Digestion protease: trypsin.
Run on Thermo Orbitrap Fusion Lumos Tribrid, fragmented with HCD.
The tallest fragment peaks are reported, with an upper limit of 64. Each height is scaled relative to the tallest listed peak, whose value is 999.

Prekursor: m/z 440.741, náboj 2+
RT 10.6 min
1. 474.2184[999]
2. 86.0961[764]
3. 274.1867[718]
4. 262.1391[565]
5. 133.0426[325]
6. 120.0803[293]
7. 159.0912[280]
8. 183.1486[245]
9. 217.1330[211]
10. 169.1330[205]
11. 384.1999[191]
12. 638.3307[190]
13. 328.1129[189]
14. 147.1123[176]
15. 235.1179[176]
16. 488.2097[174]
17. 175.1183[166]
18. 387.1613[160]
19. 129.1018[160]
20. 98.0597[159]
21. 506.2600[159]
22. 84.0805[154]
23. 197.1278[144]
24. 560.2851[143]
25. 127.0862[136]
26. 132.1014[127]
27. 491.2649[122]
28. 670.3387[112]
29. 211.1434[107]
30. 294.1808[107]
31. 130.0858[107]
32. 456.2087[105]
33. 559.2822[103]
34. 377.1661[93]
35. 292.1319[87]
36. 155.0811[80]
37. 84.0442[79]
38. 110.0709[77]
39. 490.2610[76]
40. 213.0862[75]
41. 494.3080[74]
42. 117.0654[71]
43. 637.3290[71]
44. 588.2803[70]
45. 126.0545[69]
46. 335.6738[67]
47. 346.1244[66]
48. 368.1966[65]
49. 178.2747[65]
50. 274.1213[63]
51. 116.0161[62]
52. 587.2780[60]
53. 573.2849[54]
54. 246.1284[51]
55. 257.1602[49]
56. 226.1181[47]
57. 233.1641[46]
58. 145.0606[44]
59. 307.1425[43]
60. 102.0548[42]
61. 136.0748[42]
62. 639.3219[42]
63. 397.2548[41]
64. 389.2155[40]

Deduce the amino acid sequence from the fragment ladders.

The precursor has m/z 440.741 and charge 2+, which gives a neutral mass of 879.467 Da.

In the y series, reading runs from the C-terminus and begins at water plus a proton (19.018):
y1 147.1123: +128.0945 = K
y2 262.1391: +115.0268 = D
y3 377.1661: +115.0270 = D
y4 474.2184: +97.0523 = P
y5 573.2849: +99.0665 = V
y6 670.3387: +97.0538 = P
Intact peptide (MH+) less the final y ion: 210.14 = a gap (could be L/I + P, in either order)

From these steps alone: <210.14>PVPDDK.

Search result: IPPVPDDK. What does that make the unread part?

210.14 = IP (calculated 210.137)
Peptide mass: 879.470 Da (calculated).

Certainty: firm, 99%
Annotation: imm. K-NH3 at 84.0805, imm. L/I at 86.0961, y1-H2O at 129.1018, y1-NH3 at 130.0858, y1 at 147.1123, a2 at 183.1486, b2 at 211.1434, y2 at 262.1391, internal PPV at 294.1808, internal PDD at 328.1129, y6(2+) at 335.6738, y3 at 377.1661, y7(2+) at 384.1999, y4-H2O at 456.2087, y4 at 474.2184, internal PPVPD at 506.2600, y5 at 573.2849, y6 at 670.3387